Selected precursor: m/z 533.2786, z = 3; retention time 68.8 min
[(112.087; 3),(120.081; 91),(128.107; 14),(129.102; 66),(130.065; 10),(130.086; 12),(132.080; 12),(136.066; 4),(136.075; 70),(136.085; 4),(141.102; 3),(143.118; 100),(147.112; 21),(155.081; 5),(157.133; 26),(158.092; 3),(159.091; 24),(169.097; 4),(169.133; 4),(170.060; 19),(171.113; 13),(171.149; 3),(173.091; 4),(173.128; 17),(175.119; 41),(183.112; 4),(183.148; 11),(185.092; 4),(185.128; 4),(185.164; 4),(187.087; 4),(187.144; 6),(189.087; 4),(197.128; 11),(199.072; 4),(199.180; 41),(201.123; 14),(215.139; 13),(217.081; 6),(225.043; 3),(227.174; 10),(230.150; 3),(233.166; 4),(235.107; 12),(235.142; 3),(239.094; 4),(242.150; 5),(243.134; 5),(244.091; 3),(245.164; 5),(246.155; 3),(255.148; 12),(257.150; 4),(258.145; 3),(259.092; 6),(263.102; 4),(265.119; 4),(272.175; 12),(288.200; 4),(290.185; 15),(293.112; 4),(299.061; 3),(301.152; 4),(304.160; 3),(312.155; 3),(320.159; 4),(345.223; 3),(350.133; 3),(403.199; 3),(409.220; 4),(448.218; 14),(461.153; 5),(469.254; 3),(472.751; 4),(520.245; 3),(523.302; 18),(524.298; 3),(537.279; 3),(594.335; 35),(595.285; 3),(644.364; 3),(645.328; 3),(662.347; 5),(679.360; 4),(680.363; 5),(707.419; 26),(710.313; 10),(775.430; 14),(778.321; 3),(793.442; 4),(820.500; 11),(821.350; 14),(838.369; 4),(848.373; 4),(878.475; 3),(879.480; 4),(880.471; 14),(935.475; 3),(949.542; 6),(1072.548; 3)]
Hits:
* (cam)-IFDSEEILAGYKR, probability 0.85
Molecular formula: C72H112N18O23
Theoretical neutral mass: 1596.8148 Da
Precursor error: -0.5 ppm
Matched intensity: 41%
Bonds covered: 8 of 12
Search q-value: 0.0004
Protein's organism: Homo sapiens
Measured neutral mass: 1596.814 Da
Order not shown by the fragments: F2-S4, G10-K12
Explained peaks: 112.09 -> immonium R-NH3, 120.08 -> immonium F, 136.08 -> immonium Y, 143.12 -> a1, 158.09 -> y1-NH3, 171.11 -> b1, 175.12 -> y1, 242.15 -> internal LAG, 290.19 -> a2, 350.13 -> internal FDS, 461.15 -> internal DSEE, 520.25 -> b4, 523.30 -> y4, 594.34 -> y5, 707.42 -> y6, 778.32 -> b6, 820.50 -> y7, 949.54 -> y8

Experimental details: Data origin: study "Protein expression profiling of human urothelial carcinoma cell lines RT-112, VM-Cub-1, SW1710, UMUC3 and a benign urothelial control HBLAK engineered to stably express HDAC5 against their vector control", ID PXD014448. The material is from Homo sapiens. Sample details: strain: VM-CUB-1; material: cultured cells; genotype: HDAC5 overexpression (lentiviral); health: urothelial carcinoma; medium: DMEM GlutaMAX with 10% fetal calf serum. The digest was prepared with trypsin. The spectra come from Q Exactive, and fragmentation was by HCD.